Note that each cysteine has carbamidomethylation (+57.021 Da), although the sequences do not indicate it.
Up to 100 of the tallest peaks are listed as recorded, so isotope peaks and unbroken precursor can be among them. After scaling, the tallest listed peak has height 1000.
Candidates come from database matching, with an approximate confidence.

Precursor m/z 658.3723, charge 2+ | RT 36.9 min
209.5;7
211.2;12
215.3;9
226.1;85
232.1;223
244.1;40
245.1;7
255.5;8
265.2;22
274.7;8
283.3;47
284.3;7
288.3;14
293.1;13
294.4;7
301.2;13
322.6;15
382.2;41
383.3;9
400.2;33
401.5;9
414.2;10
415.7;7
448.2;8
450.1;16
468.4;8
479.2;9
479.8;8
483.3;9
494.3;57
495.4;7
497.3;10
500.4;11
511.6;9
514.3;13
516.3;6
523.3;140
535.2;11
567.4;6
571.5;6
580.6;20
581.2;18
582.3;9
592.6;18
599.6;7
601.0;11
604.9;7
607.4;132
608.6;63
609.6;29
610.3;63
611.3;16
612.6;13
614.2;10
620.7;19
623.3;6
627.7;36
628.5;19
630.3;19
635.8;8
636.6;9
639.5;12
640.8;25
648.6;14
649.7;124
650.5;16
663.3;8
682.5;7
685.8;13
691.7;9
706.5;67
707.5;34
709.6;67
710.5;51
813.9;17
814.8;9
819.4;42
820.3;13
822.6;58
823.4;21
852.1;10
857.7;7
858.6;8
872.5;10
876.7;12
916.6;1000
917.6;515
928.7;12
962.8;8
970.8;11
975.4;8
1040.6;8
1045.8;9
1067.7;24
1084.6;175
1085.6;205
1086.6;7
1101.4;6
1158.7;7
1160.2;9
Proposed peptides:
#1 VGDKPIVLFDGR	0.99
Modified residues: none
Calculated monoisotopic mass: 1314.7296 Da
Precursor error: +0.4 ppm
Matched intensity: 71%
Cleavages seen: 7 of 11
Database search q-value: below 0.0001
Neutral mass: 1314.730 Da
Identified fragments: {"232.1": "y(2)", "494.3": "y(4)", "607.4": "y(5)", "706.5": "y(6)", "819.4": "y(7)", "916.6": "y(8)", "523.3": "y(9) 2+", "400.2": "b(4)", "610.3": "b(6)", "709.6": "b(7)", "822.6": "b(8)", "1084.6": "b(10)", "382.2": "b(4)-H2O", "1067.7": "b(10)-NH3", "244.1": "a(3)", "649.7": "p-H2O 2+", "495.4": "y(4) 13C", "608.6": "y(5) 13C", "611.3": "b(6) 13C", "707.5": "y(6) 13C", "820.3": "y(7) 13C", "823.4": "b(8) 13C", "917.6": "y(8) 13C"}

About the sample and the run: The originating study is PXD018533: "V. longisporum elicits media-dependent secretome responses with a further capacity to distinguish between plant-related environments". The origin of the sample is Verticillium longisporum. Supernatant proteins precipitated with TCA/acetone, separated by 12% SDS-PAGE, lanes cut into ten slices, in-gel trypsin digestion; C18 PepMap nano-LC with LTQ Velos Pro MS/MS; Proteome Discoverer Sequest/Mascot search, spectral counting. Sample conditions: strain: Vl43; material: culture supernatant (exoproteome); medium: simulated xylem medium; time: 4 days in test medium after 4 days pre-culture. Digestion of the proteins employed trypsin. MS2 spectra: CID, acquired on LTQ Orbitrap Velos. Expect fragment mass errors of up to 0.5 m/z.